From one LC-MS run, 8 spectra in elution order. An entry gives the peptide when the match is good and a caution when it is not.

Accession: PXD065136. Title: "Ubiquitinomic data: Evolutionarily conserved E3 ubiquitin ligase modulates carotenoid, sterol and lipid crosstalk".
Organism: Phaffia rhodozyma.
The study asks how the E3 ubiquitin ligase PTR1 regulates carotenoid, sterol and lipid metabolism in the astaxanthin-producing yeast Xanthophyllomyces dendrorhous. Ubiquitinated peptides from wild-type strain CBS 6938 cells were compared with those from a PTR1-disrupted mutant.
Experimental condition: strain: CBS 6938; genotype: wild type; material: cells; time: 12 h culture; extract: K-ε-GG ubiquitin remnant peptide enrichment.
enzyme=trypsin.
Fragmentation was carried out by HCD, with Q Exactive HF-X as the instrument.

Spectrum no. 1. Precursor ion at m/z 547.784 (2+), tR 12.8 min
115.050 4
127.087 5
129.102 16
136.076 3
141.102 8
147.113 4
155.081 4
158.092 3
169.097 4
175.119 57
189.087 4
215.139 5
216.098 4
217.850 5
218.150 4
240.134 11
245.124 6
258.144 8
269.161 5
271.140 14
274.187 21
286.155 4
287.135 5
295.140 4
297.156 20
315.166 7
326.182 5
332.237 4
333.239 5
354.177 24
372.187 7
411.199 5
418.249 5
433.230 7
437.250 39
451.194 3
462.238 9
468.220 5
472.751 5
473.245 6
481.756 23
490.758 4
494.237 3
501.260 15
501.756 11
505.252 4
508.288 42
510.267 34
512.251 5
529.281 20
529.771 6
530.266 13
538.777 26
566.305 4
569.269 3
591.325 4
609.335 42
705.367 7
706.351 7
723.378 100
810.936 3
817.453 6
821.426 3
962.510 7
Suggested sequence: not identified

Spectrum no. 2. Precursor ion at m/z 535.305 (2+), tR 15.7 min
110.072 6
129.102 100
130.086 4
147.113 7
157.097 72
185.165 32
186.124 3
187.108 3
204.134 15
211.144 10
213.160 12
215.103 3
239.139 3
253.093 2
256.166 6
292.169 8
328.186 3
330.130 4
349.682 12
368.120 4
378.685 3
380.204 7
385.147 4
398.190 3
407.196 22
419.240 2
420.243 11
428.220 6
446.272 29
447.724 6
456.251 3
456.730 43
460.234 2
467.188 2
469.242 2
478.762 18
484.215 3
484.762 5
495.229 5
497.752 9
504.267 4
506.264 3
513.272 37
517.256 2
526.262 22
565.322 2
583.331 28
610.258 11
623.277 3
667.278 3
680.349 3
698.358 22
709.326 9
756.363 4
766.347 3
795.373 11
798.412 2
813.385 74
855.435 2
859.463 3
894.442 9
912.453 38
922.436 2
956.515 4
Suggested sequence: IPNK[+114.0429]DLQK
Posterior probability: 0.25
Annotation:
- 129.102: y1-H2O
- 130.086: y1-NH3
- 147.113: y1
- 211.144: b2
- 478.762: y7++
- 859.463: y6
- 956.515: y7

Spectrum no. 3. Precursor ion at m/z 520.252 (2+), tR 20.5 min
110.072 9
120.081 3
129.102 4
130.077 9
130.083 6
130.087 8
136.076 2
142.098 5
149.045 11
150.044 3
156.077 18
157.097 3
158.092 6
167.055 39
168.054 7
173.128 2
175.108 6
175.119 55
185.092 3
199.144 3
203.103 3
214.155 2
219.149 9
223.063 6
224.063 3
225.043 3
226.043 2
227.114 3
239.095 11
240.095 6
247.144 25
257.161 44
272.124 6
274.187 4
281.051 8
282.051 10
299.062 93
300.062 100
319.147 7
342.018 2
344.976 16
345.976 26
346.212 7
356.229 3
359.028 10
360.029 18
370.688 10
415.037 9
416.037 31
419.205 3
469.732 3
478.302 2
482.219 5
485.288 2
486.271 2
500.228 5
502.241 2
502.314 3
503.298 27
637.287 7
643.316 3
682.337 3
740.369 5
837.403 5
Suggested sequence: no reliable match

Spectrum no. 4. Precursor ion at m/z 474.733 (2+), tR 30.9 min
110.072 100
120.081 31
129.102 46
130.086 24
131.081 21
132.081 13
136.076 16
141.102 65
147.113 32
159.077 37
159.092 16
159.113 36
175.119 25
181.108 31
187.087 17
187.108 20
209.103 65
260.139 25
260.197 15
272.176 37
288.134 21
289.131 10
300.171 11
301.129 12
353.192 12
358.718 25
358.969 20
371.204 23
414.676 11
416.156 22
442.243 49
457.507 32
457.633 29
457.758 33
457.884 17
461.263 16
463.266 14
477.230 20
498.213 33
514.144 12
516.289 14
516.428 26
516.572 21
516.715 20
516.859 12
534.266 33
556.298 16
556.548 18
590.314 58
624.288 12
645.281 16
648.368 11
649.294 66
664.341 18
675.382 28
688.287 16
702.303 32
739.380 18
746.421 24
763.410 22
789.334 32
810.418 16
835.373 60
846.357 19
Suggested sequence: IWDYHSK
Posterior probability: 0.90
Calculated monoisotopic mass: 947.4501 Da
Explained intensity: 29%
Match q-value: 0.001
Protein's organism: Phaffia rhodozyma
Order not shown by the fragments: H5-S6
Annotation:
- 110.072: H immonium
- 129.102: y1-H2O
- 130.086: y1-NH3
- 136.076: Y immonium
- 147.113: y1
- 159.092: W immonium
- 272.176: a2
- 300.171: b2
- 353.192: y3-H2O
- 371.204: y3
- 416.156: internal-DYH
- 534.266: y4
- 649.294: y5
- 835.373: y6
Apparently also in the isolation window: TGSGFC[+57.0215]YR, charge 2, m/z 474.21; its peaks: b2 159.077, y1 175.119, y3 498.213, y4 645.281, y5 702.303, y6 789.334, y7 846.357

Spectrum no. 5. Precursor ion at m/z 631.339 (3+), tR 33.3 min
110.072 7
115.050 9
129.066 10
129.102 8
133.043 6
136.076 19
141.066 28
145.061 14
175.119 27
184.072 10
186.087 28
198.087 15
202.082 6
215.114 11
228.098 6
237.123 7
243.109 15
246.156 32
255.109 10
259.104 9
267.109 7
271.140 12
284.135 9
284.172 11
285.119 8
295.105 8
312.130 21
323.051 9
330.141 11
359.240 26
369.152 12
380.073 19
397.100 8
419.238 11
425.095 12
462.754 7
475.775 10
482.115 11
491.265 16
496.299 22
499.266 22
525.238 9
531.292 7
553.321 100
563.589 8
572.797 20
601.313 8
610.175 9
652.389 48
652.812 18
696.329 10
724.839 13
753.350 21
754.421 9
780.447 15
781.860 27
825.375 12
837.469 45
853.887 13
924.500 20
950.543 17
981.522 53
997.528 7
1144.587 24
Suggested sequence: no confident match

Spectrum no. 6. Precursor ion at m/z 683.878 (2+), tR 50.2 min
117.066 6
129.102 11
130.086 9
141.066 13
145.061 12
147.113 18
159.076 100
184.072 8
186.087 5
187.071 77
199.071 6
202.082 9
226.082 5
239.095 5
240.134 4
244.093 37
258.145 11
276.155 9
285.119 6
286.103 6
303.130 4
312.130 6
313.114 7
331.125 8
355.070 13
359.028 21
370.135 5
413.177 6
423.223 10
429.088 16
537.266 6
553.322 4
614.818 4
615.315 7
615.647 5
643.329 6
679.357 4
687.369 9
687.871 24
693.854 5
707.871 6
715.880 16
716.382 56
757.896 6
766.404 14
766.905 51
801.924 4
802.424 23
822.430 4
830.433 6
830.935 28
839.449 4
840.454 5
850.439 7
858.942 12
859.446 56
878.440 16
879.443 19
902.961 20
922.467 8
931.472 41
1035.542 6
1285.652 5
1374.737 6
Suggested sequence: no confident match

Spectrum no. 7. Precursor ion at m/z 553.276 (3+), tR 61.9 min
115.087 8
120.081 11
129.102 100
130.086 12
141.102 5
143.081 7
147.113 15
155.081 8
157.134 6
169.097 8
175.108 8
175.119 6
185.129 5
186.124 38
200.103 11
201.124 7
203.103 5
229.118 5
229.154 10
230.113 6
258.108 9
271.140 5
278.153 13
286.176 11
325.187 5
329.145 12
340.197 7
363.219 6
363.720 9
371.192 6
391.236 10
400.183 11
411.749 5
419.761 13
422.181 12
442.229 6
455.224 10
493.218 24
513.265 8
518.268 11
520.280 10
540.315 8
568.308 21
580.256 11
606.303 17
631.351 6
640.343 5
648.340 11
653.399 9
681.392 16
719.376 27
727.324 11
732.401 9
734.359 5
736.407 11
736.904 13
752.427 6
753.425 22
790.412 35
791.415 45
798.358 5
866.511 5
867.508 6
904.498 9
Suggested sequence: RYEMFAQTLQQSR
Posterior probability: 0.90
Calculated monoisotopic mass: 1656.8042 Da
Explained intensity: 9%
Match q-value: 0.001
Protein's organism: Phaffia rhodozyma
Order not shown by the fragments: R1-M4, Q10-S12
Annotation:
- 120.081: F immonium
- 175.119: y1
- 518.268: y4
- 580.256: b4
- 631.351: y5
- 727.324: b5
- 732.401: y6
- 798.358: b6

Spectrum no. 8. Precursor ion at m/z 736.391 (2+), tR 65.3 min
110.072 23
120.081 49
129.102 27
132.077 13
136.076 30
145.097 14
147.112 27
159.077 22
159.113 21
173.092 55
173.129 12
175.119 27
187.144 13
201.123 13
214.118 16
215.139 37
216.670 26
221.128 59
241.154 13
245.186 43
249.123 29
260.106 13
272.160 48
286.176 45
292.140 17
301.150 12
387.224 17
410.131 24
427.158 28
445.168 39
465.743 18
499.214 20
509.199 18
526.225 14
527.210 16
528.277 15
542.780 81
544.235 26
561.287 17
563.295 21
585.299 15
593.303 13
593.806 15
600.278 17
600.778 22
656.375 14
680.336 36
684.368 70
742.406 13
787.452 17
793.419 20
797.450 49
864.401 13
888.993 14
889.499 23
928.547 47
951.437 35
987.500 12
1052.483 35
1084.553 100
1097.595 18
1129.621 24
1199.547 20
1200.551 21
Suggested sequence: TALTPGHITEAFGR with an M+1 precursor
Posterior probability: 0.90
Calculated monoisotopic mass: 1469.7627 Da
Explained intensity: 32%
Order not shown by the fragments: T1-A2, T9-G13
Annotation:
- 110.072: H immonium
- 120.081: F immonium
- 145.097: a2
- 173.092: b2
- 175.119: y1
- 286.176: b3
- 292.140: internal-PGH
- 387.224: b4
- 465.743: y8++
- 542.780: y10++
- 593.303: y11++
- 593.806: y11++ isotope
- 680.336: y6
- 793.419: y7
- 987.500: y9
- 1084.553: y10
Apparently also in the isolation window: TGIFTSWDQC[+57.0215]KK, charge 2, m/z 735.86; its peaks: y1 147.112, b2 159.077, b3 272.160, y4 563.295, y6 864.401, y7 951.437, y8 1052.483, y9 1199.547